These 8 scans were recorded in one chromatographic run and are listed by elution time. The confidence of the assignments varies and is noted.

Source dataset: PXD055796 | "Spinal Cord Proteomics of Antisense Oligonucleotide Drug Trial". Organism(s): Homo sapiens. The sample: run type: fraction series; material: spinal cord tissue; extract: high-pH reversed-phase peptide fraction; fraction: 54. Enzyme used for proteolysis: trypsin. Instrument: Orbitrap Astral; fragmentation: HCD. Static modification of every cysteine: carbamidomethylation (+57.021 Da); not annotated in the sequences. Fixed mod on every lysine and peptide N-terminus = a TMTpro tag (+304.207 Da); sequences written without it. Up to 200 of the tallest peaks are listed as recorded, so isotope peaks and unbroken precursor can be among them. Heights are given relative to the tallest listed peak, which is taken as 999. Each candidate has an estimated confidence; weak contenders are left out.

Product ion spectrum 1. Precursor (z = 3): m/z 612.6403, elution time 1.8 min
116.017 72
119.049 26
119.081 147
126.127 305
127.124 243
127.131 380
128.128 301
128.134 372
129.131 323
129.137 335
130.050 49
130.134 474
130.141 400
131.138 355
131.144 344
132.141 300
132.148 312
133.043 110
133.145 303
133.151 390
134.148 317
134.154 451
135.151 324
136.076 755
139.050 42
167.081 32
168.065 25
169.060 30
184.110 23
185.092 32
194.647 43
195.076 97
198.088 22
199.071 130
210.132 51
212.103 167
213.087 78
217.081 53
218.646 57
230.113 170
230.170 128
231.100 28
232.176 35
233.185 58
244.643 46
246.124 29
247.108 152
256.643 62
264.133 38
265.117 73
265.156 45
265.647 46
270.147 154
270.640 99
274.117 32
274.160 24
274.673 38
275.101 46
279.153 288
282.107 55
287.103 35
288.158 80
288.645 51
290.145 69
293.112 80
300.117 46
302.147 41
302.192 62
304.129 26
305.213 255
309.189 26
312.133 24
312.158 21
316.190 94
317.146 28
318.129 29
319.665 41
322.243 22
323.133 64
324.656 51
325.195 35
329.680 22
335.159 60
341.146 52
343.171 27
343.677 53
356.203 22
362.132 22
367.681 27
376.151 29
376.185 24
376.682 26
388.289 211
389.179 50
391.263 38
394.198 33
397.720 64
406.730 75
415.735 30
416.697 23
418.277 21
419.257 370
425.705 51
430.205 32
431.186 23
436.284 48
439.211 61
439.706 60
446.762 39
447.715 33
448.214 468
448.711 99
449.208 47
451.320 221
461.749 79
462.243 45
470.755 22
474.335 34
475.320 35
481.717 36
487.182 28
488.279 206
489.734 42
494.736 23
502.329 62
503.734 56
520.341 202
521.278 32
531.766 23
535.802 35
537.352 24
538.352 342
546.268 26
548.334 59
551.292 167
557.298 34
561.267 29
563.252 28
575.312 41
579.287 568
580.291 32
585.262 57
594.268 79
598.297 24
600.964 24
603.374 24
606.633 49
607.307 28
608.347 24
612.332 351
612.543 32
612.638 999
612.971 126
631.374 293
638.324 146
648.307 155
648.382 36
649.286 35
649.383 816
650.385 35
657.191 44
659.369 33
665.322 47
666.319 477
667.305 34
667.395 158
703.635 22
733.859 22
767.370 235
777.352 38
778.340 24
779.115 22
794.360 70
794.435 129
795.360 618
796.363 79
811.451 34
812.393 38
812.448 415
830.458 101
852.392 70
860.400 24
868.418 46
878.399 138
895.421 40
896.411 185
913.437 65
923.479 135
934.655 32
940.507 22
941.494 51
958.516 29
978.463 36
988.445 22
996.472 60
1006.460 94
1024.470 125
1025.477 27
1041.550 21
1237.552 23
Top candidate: no peptide assigned

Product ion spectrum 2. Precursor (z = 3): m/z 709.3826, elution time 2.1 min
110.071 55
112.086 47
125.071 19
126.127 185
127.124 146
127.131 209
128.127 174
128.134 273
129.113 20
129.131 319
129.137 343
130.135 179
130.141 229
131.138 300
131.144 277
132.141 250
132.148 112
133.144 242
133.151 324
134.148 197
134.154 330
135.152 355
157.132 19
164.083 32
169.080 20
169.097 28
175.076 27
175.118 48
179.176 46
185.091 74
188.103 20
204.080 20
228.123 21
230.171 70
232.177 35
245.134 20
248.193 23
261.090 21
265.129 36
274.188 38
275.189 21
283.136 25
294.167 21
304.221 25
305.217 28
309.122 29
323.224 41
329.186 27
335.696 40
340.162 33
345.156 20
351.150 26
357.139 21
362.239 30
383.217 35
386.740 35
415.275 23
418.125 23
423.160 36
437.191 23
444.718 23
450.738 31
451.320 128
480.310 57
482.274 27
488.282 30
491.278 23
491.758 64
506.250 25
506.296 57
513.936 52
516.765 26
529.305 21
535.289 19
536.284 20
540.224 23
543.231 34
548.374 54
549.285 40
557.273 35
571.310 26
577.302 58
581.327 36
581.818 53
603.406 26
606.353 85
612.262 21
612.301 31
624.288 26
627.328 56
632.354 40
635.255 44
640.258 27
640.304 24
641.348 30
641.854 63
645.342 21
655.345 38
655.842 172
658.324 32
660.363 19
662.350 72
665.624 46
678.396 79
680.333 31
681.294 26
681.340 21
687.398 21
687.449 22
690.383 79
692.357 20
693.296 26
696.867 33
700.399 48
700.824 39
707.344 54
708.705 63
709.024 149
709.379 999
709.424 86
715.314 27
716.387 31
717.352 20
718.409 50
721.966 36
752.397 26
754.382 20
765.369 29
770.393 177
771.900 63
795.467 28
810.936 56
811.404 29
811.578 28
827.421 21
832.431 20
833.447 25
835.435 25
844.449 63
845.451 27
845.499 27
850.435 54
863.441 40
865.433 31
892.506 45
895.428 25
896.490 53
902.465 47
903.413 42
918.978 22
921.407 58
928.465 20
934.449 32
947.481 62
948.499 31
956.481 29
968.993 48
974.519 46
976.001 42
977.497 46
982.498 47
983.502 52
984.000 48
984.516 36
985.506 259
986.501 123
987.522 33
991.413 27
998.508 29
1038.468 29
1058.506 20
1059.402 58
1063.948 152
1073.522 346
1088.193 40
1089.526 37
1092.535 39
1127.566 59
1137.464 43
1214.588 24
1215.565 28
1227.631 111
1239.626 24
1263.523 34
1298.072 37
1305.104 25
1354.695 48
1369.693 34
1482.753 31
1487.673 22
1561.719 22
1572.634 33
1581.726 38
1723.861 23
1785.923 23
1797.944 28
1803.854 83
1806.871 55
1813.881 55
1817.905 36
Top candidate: SNKDGGN(+0.98)QEVEIAR
Reliability: 95%
Other contenders: none
Labelled peaks: 112.086 (imm. R-NH3), 126.127 (reporter), 127.124 (reporter), 127.131 (reporter), 128.127 (reporter), 128.134 (reporter), 129.113 (imm. R), 129.131 (reporter), 129.137 (reporter), 130.135 (reporter), 130.141 (reporter), 131.138 (reporter), 131.144 (reporter), 132.141 (reporter), 132.148 (reporter), 133.144 (reporter), 133.151 (reporter), 134.148 (reporter), 134.154 (reporter), 135.152 (reporter), 175.118 (y1), 305.217 (whole tag), 488.282 (y4), 506.296 (b2), 641.854 (b7++), 696.867 (b8-H2O++), 709.379 (precursor+++), 716.387 (y6), 770.393 (b9++), 810.936 (y12++), 811.404 (b10-NH3++), 827.421 (y7-NH3), 844.449 (y7), 845.451 (y7 M+1), 998.508 (y9-H2O), 1073.522 (y10)

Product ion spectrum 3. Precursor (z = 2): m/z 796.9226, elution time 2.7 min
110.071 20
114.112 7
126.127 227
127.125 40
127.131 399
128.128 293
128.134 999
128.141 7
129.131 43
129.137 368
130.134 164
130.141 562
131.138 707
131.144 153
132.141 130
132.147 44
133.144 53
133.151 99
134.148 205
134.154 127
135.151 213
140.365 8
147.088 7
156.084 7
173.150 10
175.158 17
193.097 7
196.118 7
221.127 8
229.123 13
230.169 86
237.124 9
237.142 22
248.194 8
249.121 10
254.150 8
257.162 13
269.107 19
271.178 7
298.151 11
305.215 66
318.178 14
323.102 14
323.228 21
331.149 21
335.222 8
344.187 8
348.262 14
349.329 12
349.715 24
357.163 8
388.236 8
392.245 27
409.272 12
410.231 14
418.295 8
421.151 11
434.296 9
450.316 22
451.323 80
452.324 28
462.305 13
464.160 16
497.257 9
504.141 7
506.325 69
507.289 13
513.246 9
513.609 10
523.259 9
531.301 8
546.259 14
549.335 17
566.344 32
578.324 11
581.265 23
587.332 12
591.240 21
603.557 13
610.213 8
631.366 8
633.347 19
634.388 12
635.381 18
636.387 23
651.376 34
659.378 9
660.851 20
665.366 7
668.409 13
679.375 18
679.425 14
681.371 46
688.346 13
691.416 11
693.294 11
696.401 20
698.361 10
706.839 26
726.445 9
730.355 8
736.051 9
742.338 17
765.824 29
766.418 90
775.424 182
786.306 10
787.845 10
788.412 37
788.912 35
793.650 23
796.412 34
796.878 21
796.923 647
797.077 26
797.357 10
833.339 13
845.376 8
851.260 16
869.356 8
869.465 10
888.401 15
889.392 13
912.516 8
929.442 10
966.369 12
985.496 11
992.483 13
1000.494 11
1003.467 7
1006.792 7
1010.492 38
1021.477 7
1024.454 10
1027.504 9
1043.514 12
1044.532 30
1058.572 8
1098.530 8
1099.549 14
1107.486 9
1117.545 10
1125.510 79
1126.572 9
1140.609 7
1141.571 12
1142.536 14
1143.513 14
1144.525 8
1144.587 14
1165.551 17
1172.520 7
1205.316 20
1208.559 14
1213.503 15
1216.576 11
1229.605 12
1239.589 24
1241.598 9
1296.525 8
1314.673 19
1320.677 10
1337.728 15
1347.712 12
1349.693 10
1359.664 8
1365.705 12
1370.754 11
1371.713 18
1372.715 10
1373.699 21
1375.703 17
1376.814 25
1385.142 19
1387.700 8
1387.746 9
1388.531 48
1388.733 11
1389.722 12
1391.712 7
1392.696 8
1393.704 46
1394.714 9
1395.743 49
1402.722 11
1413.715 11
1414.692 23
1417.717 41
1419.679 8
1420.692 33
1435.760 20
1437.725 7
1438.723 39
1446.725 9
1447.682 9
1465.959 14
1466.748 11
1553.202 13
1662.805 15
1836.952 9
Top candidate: SR(+0.98)FTDDDK
Reliability: 90%
Other contenders: none
Labelled peaks: 126.127 (reporter), 127.125 (reporter), 127.131 (reporter), 128.128 (reporter), 128.134 (reporter), 128.141 (reporter), 129.131 (reporter), 129.137 (reporter), 130.134 (reporter), 130.141 (reporter), 131.138 (reporter), 131.144 (reporter), 132.141 (reporter), 132.147 (reporter), 133.144 (reporter), 133.151 (reporter), 134.148 (reporter), 134.154 (reporter), 135.151 (reporter), 305.215 (whole tag), 392.245 (b1), 434.296 (y1-NH3), 451.323 (y1), 452.324 (y1 M+1), 549.335 (b2), 566.344 (y2), 668.409 (a3), 679.375 (b3-NH3), 681.371 (y3), 696.401 (b3), 788.412 (precursor-NH3++), 788.912 (precursor-NH3++ M+1), 796.923 (precursor++), 1010.492 (b6-NH3), 1027.504 (b6), 1044.532 (y6), 1125.510 (b7-NH3), 1142.536 (b7)

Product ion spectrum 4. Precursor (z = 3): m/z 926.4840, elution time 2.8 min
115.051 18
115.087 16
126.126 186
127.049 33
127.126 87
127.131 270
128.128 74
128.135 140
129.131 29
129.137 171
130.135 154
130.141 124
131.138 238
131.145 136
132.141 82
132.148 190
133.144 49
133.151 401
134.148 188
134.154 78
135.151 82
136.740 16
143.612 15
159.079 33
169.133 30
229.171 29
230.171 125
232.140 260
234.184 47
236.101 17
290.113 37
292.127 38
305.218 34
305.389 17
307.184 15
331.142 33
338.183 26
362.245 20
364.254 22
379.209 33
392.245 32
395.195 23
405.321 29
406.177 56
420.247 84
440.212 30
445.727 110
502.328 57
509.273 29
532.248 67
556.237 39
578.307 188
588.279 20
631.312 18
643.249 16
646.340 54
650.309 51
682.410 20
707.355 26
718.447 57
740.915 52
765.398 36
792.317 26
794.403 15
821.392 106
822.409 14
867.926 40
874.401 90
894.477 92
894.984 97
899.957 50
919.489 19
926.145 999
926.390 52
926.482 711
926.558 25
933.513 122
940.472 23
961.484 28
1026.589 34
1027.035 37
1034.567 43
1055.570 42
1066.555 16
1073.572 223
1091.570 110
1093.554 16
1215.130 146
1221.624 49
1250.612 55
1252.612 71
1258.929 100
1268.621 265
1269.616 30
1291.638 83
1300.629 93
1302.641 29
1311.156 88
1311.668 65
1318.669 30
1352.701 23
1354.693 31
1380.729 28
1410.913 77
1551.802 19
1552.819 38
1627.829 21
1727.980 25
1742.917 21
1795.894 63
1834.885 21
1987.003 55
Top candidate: SGEENPASKPTPVQDVQGDGR with an M+1 precursor
Reliability: 99%
Other contenders: none
Labelled peaks: 126.126 (reporter), 127.126 (reporter), 127.131 (reporter), 128.128 (reporter), 128.135 (reporter), 129.131 (reporter), 129.137 (reporter), 130.135 (reporter), 130.141 (reporter), 131.138 (reporter), 131.145 (reporter), 132.141 (reporter), 132.148 (reporter), 133.144 (reporter), 133.151 (reporter), 134.148 (reporter), 134.154 (reporter), 135.151 (reporter), 232.140 (y2), 364.254 (a1), 392.245 (b1), 440.212 (int PVQD), 532.248 (y5), 578.307 (b3), 631.312 (y6), 707.355 (b4), 821.392 (b5), 874.401 (y8), 894.477 (y14++), 894.984 (y14++ M+1), 926.145 (precursor+++), 926.482 (precursor+++ M+1), 1027.035 (y17-NH3++), 1073.572 (b15++), 1091.570 (y18-NH3++), 1250.612 (y12-H2O), 1268.621 (y12), 1269.616 (y12 M+1)

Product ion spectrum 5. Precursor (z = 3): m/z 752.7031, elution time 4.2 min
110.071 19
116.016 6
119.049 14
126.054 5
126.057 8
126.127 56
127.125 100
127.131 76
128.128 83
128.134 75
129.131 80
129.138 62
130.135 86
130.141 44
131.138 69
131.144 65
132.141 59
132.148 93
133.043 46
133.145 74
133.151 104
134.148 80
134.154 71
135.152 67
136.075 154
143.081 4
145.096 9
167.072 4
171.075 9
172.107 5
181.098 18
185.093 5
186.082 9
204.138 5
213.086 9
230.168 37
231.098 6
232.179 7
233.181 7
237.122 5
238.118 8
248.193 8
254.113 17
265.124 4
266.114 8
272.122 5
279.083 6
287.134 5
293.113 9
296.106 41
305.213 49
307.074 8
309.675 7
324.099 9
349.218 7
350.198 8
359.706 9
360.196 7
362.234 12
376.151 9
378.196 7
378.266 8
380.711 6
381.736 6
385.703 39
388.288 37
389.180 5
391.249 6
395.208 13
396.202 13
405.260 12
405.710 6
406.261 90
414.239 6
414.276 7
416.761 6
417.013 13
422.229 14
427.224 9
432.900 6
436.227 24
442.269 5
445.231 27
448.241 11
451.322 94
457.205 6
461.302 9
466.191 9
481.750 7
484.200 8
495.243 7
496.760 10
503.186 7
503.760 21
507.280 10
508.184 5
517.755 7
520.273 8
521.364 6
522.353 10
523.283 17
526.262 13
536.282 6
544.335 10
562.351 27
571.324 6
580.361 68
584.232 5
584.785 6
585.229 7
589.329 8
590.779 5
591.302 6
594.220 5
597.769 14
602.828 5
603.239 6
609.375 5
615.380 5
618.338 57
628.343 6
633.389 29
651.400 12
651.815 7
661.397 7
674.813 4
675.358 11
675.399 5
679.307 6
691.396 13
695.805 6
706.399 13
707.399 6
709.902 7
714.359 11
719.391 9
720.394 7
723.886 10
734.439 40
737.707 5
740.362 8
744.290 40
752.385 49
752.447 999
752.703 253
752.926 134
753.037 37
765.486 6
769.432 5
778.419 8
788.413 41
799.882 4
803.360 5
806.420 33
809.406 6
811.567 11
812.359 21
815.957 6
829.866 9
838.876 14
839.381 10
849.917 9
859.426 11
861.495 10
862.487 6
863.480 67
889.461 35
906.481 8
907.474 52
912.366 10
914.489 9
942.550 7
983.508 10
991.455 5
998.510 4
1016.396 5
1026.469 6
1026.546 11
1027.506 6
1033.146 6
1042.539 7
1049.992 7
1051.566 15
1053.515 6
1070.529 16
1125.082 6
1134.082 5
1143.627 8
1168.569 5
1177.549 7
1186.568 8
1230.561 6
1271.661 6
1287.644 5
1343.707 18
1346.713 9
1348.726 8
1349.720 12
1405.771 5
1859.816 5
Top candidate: TPDTSTYCYET(-18.01)AEK
Reliability: 65%
Other contenders: TPDTSTYCYETAE(-18.01)K (confidence 15%); another sequence or form (confidence 20%)
Labelled peaks for the first candidate: 126.127 (reporter), 127.125 (reporter), 127.131 (reporter), 128.128 (reporter), 128.134 (reporter), 129.131 (reporter), 129.138 (reporter), 130.135 (reporter), 130.141 (reporter), 131.138 (reporter), 131.144 (reporter), 132.141 (reporter), 132.148 (reporter), 133.043 (imm. C(cam)), 133.145 (reporter), 133.151 (reporter), 134.148 (reporter), 134.154 (reporter), 135.152 (reporter), 136.075 (imm. Y), 185.093 (int PD-CO), 213.086 (int PD), 293.113 (int YE), 296.106 (int YC-CO), 305.213 (whole tag), 324.099 (int YC), 376.151 (int YET(-18.01)), 378.266 (a1), 406.261 (b1), 451.322 (y1), 562.351 (y2-H2O), 580.361 (y2), 584.785 (y7-H2O++), 618.338 (b3), 633.389 (y3-H2O), 651.400 (y3), 691.396 (a4), 719.391 (b4), 720.394 (b4 M+1), 734.439 (y4), 752.703 (precursor+++), 753.037 (precursor+++ M+1), 788.413 (b5-H2O), 806.420 (b5), 863.480 (y5), 889.461 (b6-H2O), 907.474 (b6), 1026.546 (y6), 1042.539 (a7), 1070.529 (b7), 1168.569 (y7-H2O), 1186.568 (y7), 1230.561 (b8)

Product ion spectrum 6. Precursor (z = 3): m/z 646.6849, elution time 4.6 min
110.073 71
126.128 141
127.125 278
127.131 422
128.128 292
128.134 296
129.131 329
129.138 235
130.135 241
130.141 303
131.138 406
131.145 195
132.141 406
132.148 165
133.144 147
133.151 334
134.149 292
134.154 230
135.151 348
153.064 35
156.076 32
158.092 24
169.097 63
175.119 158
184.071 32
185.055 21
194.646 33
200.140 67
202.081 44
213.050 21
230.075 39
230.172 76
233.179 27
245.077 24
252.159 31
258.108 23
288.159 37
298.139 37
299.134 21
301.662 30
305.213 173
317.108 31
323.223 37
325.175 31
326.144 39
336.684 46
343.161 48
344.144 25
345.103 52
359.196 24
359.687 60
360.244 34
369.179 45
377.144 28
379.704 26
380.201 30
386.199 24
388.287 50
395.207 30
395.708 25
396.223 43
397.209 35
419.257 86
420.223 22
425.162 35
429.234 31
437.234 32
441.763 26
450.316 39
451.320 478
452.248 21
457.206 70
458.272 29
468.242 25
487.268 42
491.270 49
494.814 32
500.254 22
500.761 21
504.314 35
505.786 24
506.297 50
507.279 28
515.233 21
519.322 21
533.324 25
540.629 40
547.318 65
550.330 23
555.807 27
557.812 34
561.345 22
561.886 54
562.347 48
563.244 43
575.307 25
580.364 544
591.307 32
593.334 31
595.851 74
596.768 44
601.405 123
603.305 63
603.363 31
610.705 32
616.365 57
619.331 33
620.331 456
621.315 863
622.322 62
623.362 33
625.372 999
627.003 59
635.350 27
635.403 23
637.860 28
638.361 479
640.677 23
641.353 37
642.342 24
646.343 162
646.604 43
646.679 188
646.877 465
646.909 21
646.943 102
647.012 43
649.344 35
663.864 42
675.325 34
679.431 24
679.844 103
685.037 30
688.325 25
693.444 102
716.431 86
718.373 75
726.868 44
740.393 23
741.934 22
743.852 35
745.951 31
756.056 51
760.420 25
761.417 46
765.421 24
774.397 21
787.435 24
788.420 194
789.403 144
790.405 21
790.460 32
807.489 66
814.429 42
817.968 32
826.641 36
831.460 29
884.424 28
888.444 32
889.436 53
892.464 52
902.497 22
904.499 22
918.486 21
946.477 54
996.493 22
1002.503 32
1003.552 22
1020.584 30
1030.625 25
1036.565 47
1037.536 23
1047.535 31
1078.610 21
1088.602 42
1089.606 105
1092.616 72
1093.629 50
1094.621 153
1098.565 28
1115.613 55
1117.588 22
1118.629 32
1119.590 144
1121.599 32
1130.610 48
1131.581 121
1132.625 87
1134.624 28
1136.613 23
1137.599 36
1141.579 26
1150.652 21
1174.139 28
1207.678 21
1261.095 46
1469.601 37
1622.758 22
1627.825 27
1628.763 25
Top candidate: NSN(+0.98)PALNDNLEK
Reliability: 98%
Other contenders: none
Labelled peaks: 126.128 (reporter), 127.125 (reporter), 127.131 (reporter), 128.128 (reporter), 128.134 (reporter), 129.131 (reporter), 129.138 (reporter), 130.135 (reporter), 130.141 (reporter), 131.138 (reporter), 131.145 (reporter), 132.141 (reporter), 132.148 (reporter), 133.144 (reporter), 133.151 (reporter), 134.149 (reporter), 134.154 (reporter), 135.151 (reporter), 305.213 (whole tag), 343.161 (int LND), 396.223 (int PALN), 397.209 (int N(+0.98)PAL), 419.257 (b1), 451.320 (y1), 457.206 (int LNDN), 506.297 (b2), 562.347 (y2-H2O), 580.364 (y2), 603.305 (b3-H2O), 621.315 (b3), 622.322 (b3 M+1), 640.677 (precursor-H2O+++), 693.444 (y3), 718.373 (b4), 789.403 (b5), 790.405 (b5 M+1), 790.460 (y4-NH3), 807.489 (y4), 902.497 (b6), 904.499 (y5-H2O), 1036.565 (y6), 1131.581 (b8), 1132.625 (y7-NH3)

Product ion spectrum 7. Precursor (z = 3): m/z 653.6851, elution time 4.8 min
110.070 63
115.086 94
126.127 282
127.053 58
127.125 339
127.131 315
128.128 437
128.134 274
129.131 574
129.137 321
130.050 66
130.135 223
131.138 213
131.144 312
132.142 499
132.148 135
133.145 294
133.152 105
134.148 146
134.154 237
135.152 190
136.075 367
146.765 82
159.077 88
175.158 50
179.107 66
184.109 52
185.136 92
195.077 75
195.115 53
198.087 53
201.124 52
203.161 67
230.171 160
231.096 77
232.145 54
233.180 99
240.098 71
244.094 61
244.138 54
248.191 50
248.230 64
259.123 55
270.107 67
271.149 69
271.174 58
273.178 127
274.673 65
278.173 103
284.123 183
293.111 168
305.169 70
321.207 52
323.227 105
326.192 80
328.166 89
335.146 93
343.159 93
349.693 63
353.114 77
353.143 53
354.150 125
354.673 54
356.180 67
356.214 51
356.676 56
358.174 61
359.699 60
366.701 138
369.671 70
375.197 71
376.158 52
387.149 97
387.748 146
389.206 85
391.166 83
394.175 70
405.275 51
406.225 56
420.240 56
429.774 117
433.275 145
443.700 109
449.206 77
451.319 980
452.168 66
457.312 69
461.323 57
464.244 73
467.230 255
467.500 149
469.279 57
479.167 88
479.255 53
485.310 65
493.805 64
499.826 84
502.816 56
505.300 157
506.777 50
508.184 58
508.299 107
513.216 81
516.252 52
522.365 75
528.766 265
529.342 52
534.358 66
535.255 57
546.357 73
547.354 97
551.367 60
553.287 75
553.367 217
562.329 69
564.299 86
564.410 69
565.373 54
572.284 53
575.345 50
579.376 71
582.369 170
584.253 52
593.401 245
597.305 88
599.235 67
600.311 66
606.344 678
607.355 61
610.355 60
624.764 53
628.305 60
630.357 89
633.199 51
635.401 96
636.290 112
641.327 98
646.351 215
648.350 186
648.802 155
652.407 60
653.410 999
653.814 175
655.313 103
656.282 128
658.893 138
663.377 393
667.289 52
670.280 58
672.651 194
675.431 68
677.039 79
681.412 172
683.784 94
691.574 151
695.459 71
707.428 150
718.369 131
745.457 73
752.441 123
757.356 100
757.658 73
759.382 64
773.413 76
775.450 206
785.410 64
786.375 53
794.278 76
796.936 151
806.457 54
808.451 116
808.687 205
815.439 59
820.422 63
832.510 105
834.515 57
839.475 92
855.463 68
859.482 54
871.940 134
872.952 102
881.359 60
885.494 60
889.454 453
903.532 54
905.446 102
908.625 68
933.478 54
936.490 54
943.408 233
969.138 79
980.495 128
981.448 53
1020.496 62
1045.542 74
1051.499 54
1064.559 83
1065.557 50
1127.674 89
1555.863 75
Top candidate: EATPGEMVSAETK with an M+1 precursor
Reliability: 99%
Other contenders: none
Labelled peaks: 126.127 (reporter), 127.125 (reporter), 127.131 (reporter), 128.128 (reporter), 128.134 (reporter), 129.131 (reporter), 129.137 (reporter), 130.135 (reporter), 131.138 (reporter), 131.144 (reporter), 132.142 (reporter), 132.148 (reporter), 133.145 (reporter), 133.152 (reporter), 134.148 (reporter), 134.154 (reporter), 135.152 (reporter), 284.123 (int PGE), 420.240 (y5++), 451.319 (y1), 505.300 (b2), 534.358 (y2-H2O), 606.344 (b3), 681.412 (y3), 718.369 (y11-H2O++), 752.441 (y4), 839.475 (y5), 889.454 (b6), 1020.496 (b7)

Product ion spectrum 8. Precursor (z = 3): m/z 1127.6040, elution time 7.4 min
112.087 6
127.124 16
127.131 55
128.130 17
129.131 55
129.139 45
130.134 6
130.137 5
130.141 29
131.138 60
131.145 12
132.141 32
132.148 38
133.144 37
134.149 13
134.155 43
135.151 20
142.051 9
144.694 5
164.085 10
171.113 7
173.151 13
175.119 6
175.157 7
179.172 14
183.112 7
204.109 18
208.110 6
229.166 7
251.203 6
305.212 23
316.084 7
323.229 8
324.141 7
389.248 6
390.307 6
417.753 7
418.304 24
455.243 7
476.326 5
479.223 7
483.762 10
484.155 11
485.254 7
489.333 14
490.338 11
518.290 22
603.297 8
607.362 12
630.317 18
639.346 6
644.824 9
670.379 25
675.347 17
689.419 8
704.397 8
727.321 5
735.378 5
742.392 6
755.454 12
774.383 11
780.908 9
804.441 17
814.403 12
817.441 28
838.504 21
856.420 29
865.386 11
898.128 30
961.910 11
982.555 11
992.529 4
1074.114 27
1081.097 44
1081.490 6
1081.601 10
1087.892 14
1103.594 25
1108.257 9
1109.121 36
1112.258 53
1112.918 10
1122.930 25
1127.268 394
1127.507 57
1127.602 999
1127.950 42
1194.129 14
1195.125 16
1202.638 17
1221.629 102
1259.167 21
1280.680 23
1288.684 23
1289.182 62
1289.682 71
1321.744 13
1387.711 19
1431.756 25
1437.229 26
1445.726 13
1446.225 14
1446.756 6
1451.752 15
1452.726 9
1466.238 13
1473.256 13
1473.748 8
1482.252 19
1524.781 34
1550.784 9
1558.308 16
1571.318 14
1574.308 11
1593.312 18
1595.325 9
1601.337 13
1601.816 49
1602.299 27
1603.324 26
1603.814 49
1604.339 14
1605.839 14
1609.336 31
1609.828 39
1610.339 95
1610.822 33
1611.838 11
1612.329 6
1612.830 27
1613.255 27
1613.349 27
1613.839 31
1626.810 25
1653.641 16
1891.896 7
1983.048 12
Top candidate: LAAEDATNEKQALQGEREGLEETLR with an M+1 precursor
Reliability: 99%
Other contenders: none
Labelled peaks: 112.087 (imm. R-NH3), 127.124 (reporter), 127.131 (reporter), 128.130 (reporter), 129.131 (reporter), 129.139 (reporter), 130.134 (reporter), 130.137 (reporter), 130.141 (reporter), 131.138 (reporter), 131.145 (reporter), 132.141 (reporter), 132.148 (reporter), 133.144 (reporter), 134.149 (reporter), 134.155 (reporter), 135.151 (reporter), 175.119 (y1), 305.212 (whole tag), 389.248 (y3), 390.307 (a1), 418.304 (b1), 489.333 (b2), 518.290 (y4), 630.317 (y5-NH3), 644.824 (y11++), 689.419 (b4), 804.441 (b5), 817.441 (y7), 856.420 (y15-NH3++), 982.555 (b13++), 1081.097 (y16++), 1081.601 (y16++ M+1), 1127.268 (precursor+++), 1127.602 (precursor+++ M+1), 1194.129 (y18-NH3++), 1202.638 (y18++), 1288.684 (y20++), 1289.182 (y20++ M+1), 1289.682 (y20++ M+2), 1431.756 (b21++), 1437.229 (y23-H2O++), 1473.256 (y24-NH3++), 1473.748 (y24-NH3++ M+1), 1603.324 (b24++), 1603.814 (b24++ M+1)